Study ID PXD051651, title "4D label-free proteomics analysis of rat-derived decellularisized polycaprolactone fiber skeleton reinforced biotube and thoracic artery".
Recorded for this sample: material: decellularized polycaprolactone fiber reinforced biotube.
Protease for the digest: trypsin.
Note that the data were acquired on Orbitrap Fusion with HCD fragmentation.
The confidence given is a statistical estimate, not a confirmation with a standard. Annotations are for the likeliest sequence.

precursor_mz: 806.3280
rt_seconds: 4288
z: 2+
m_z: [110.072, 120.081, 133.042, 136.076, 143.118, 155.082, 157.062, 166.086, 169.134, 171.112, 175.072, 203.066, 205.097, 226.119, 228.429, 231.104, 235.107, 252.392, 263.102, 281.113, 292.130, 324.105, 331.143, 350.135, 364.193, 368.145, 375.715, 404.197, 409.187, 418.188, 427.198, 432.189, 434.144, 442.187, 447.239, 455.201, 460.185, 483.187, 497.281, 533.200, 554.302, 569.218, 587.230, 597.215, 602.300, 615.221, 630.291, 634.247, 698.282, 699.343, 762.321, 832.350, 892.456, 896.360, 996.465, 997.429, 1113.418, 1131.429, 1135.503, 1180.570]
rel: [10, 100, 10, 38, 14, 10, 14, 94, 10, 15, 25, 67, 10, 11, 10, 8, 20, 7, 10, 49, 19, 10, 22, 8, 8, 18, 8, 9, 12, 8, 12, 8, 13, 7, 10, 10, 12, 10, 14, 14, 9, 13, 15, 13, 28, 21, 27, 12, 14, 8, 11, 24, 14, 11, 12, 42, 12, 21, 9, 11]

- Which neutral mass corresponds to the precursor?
  First m/z − 1.00728, then × 2: 1610.641 Da.

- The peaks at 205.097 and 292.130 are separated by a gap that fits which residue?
  The gap comes to 87.033. The residue that fits is serine (S), residue mass 87.032.

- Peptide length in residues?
  A total of 14 residues.

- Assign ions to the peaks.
  y1 (166.09), y2 (281.11), y3 (368.15), y6 (698.28), y9 (997.43), b2 (205.10), b3 (292.13), b5 (615.22), b10 (1131.43), y2-H2O (263.10), y3-H2O (350.14), b5-H2O (597.22), b8-H2O (896.36), b10-H2O (1113.42), a5 (587.23), internal-GI-CO (143.12), internal-GI (171.11), internal-SD-CO (175.07), internal-SD (203.07), internal-C(+57.02)GI (331.14), internal-TC(+57.02)GI (432.19), internal-C(+57.02)PTT (460.19), internal-PTTC(+57.02)GI (630.29), imm. F (120.08), imm. C(cam) (133.04), imm. Y (136.08)

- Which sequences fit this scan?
  FGSYC(+57.02)PTTC(+57.02)GISDF (0.99)

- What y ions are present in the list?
  y1, y2, y3, y6 and y9.

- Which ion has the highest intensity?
  m/z: 120.081 | Ion: imm. F | Description: the immonium ion of phenylalanine